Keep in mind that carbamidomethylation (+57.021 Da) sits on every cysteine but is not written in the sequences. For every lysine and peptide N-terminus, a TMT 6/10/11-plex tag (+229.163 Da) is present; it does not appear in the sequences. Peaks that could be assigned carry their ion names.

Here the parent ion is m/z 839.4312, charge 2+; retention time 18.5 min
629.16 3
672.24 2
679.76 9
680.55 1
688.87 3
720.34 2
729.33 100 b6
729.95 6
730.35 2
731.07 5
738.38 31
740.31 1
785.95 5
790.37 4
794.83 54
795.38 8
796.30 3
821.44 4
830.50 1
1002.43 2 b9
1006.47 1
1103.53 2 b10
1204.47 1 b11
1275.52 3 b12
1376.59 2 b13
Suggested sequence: ANDAAGDGTTTATVLA
Conf.: 0.90
Precursor error: +3.5 ppm | Share of listed intensity explained: 43% | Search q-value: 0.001

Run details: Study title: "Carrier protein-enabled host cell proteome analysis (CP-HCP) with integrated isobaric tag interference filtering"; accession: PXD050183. Derived from Escherichia coli. DH5-alpha E. coli grown in LB, lysed, trypsin-digested, TMT-labelled and multiplexed with varying carrier proteome and BSA; analysed on Orbitrap Fusion by data-dependent MS2 or SPS-MS3 with real-time search. Experimental condition: strain: DH5-alpha; material: cell lysate digest; medium: LB broth. Enzymatic digestion was performed using trypsin. Mass spectrometer: Orbitrap Fusion. Fragmentation method: CID. The fragment scans are low resolution (about ±0.5 m/z).